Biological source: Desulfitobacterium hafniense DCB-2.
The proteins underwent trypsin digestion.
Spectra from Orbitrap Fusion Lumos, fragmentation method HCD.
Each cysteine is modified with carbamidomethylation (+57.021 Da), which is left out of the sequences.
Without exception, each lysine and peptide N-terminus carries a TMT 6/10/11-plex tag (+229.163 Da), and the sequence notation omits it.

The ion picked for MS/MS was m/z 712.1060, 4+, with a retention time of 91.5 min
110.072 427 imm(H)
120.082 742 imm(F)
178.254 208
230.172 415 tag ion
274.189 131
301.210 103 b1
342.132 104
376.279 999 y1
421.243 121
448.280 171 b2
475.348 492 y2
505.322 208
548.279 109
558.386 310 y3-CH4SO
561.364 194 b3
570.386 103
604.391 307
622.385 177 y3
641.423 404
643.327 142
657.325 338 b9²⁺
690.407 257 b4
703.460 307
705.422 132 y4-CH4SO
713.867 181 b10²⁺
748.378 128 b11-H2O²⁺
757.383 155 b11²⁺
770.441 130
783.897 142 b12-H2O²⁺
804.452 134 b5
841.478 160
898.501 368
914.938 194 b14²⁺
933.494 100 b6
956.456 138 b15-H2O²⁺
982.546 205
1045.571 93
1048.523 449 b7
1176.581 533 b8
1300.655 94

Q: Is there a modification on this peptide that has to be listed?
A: Yes. Reportable: oxidation on M17 and oxidation on M18.

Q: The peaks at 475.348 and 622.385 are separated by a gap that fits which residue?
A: A residue mass of 147.035, that of methionine (M) with oxidation, matches the observed gap of 147.037.

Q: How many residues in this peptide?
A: A total of 20 residues.

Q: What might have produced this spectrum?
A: AFLENEDQHLSAEDTFM[Oxidation]M[Oxidation]VK (0.99)

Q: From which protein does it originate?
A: Ferric uptake regulator, Fur family (Dhaf_2982, B8FYT2), residues 36 to 55.

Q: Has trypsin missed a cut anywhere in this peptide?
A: None were missed.